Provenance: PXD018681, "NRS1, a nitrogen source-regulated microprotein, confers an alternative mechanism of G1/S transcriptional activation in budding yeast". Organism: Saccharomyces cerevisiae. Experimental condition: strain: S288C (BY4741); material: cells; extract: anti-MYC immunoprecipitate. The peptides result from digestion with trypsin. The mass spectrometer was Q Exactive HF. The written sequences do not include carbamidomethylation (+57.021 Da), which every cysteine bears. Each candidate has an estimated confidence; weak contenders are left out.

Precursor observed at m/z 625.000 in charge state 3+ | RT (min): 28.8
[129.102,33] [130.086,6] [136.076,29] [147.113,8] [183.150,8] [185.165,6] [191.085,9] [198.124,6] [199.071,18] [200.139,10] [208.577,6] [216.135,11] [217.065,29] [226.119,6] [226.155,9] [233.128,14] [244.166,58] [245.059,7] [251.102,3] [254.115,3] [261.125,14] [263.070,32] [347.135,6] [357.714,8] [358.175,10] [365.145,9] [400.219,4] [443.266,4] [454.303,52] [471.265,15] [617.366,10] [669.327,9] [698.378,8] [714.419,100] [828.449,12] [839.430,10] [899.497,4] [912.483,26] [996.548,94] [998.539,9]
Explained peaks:
y8: 828.449
y9 +A: 899.497
y10 +P: 996.548
y14++: 698.378
b2 +YS: 251.102
b3 +N: 365.145
b3-H2O: 347.135
PAG internal: 226.119
PSSK internal: 400.219
Y immonium: 136.076
Best candidate: YSNIPSSKPAGEALSPVR
ID confidence: strong, 90%
Close rivals: none in contention
Modifications: none
Elemental formula: C82H133N23O27
Calculated monoisotopic mass: 1871.9741 Da
Intensity explained: 25%
Organism: Saccharomyces cerevisiae
Residues whose order the peaks leave open: Y1-S2, P5-K8, G11-R18